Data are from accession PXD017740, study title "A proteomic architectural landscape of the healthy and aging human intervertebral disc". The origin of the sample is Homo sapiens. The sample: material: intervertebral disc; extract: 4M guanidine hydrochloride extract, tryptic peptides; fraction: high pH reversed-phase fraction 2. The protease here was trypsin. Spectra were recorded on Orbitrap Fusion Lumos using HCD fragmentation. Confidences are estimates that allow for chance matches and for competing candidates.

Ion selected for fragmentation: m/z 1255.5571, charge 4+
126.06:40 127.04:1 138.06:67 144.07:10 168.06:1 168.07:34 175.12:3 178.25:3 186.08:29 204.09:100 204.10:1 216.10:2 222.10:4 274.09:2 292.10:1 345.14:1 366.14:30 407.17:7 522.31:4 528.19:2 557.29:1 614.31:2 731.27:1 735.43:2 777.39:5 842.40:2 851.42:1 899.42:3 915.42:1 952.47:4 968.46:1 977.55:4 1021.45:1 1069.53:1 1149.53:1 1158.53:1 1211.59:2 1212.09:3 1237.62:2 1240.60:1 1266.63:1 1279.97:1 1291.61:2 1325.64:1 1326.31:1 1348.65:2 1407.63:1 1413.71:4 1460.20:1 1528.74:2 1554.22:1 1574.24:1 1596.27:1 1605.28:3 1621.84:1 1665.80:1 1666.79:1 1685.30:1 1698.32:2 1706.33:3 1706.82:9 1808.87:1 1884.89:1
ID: unknown